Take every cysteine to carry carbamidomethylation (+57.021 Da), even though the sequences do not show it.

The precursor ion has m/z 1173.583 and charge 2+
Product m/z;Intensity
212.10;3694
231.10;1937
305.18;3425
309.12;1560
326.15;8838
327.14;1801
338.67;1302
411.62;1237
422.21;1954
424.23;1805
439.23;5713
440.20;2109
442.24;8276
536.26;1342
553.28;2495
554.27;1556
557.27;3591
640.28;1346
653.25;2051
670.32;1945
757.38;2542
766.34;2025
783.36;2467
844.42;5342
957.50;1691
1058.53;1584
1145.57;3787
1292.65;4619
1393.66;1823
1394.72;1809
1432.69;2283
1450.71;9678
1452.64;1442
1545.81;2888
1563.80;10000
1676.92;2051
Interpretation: TENPNNILGTFSTISSIDHGTK, probability 0.99
Formula: C100H160N28O37
Calculated monoisotopic mass: 2345.1499 Da
Matched intensity: 77%
Backbone bonds with an ion: 12 of 21
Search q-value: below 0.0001
Source protein: Glycerol uptake facilitator protein (SP_1491, A0A0H2UQR5)
Protein positions: 116-137
Protein's organism: Streptococcus pneumoniae
Observed mass: 2345.151 Da
Residues the ladder does not order: T1-E2, N3-I7, G9-T10, S16-I17, G20-K22
Peak labels: NP internal = 212.10 | b(2) = 231.10 | y(3) = 305.18 | NPN internal = 326.15 | y(4)-H2O = 424.23 | PNNI internal = 439.23 | y(4) = 442.24 | y(5) = 557.27 | b(6)-NH3 = 653.25 | y(7) = 757.38 | b(7)-NH3 = 766.34 | b(7) = 783.36 | y(8) = 844.42 | y(9) = 957.50 | y(10) = 1058.53 | y(11) = 1145.57 | y(12) = 1292.65 | y(14)-H2O = 1432.69 | y(14) = 1450.71 | y(15)-H2O = 1545.81 | y(15) = 1563.80

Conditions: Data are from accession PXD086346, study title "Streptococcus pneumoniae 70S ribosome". Sample: Streptococcus pneumoniae TIGR4. The study checks for ribosomal protein bL27 and its N-terminal processing in purified 70S ribosomes of Streptococcus pneumoniae. Ribosomes from wild-type TIGR4 are compared with those from a TIGR4 mutant lacking the Prp protease, one run each. Recorded for this sample: strain: TIGR4; material: purified 70S ribosome; genotype: wild type; extract: in-gel trypsin digest, three gel slices. The sample was digested using trypsin. Mass spectrometer used: Q Exactive HF.